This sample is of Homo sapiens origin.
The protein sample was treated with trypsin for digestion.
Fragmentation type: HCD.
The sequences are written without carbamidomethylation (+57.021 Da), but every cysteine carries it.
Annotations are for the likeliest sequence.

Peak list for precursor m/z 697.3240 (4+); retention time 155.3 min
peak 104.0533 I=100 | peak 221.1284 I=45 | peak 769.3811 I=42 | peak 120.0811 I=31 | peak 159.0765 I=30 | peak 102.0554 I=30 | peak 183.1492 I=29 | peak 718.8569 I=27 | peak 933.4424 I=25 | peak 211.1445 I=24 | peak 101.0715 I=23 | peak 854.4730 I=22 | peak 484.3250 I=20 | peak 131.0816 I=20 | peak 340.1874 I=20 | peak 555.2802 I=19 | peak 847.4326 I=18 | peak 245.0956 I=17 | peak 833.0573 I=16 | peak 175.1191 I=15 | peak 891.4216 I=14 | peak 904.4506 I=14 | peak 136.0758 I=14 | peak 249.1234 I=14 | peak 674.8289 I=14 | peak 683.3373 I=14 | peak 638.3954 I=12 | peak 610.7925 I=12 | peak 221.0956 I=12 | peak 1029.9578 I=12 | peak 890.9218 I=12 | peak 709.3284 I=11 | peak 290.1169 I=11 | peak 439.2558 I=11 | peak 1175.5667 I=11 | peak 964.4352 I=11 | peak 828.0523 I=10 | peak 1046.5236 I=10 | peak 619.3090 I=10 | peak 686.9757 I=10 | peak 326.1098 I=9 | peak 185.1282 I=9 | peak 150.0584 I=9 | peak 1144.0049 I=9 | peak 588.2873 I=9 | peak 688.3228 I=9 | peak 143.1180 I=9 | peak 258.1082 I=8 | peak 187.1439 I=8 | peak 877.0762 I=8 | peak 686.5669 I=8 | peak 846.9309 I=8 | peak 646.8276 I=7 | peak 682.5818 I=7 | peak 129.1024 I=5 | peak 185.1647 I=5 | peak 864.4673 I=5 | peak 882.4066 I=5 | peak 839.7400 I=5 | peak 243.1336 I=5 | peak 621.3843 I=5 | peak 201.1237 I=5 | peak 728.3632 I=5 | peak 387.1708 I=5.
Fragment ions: 175.12 y1 | 484.33 y4 | 621.38 y5 | 864.47 y7 | 555.28 y9 2+ | 619.31 y10 2+ | 683.34 y11 2+ | 718.86 y12 2+ | 769.38 y13 2+ | 890.92 y15 2+ | 964.44 y16 2+ | 1029.96 y17 2+ | 686.98 y17 3+ | 833.06 y21 3+ | 159.08 b2 | 290.12 b3 | 387.17 b4 | 728.36 b7 | 610.79 y10-NH3 2+ | 674.83 y11-NH3 2+ | 882.41 y15-NH3 2+ | 131.08 a2 | 183.15 int(PI-CO) | 211.14 int(PI) | 243.13 int(IE) | 340.19 int(PIE) | 439.26 int(PIEV) | 101.07 immonium Q | 102.06 immonium E | 104.05 immonium M | 891.42 y15 2+ iso1
Best candidate: SAMPIEVMM[+15.9949]NETAQQNMENHPVIR [probable] / SAMPIEVM[+15.9949]MNETAQQNMENHPVIR [unlikely]
Mods: oxidation on M9
Monoisotopic mass: 2785.2656 Da
Protein's organism: Homo sapiens
Observed mass: 2785.267 Da
Order not shown by the fragments: S1-A2, I5-V7, N10-E11, N16-M17, E18-N19, P21-I23